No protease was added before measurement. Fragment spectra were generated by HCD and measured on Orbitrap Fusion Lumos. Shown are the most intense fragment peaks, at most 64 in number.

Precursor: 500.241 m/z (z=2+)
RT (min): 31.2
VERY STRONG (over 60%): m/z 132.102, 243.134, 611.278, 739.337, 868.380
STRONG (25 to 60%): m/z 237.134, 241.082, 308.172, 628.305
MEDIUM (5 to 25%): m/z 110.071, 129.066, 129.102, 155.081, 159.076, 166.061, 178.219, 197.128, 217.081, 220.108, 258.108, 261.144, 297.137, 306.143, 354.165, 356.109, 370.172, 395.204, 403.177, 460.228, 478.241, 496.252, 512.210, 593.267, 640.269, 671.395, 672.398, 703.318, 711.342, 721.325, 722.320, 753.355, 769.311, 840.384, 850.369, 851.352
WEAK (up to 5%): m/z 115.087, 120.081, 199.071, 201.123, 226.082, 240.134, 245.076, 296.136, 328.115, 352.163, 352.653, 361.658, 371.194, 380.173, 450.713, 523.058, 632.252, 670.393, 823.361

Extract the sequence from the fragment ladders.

For the precursor at m/z 500.241 in charge state 2+, the neutral mass is 998.467 Da.

Series: b; read from: N-terminus; start: a proton (1.007):
b2 237.134: +236.127 = maybe H + V; order not shown
b3 308.172: +71.038 = A
b4 395.204: +87.032 = S
b5 496.252: +101.048 = T
b6 611.278: +115.026 = D
b7 739.337: +128.059 = Q
b8 868.380: +129.043 = E
From the final b ion to the full peptide (MH+, water subtracted): 113.08 = L/I

Reading, N- to C-terminus: {236.127}ASTDQEL (unresolved stretches are given as masses). L = Leu or Ile.

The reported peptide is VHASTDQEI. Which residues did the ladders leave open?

VH accounts for the 236.127 gap (calc. 236.127).
Whole peptide: calculated 998.467 Da, measured 998.467.

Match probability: 99%
Peak labels:
132.102 y1
261.144 y2
237.134 b2
308.172 b3
395.204 b4
496.252 b5
611.278 b6
306.143 b6++
739.337 b7
370.172 b7++
868.380 b8
243.134 y2-H2O
371.194 y3-H2O
478.241 b5-H2O
593.267 b6-H2O
297.137 b6-H2O++
721.325 b7-H2O
361.658 b7-NH3++
850.369 b8-H2O
851.352 b8-NH3
711.342 a7
840.384 a8
159.076 int. AS
199.071 int. TD-H2O
217.081 int. TD
258.108 int. QE
296.136 int. HAS
110.071 immonium H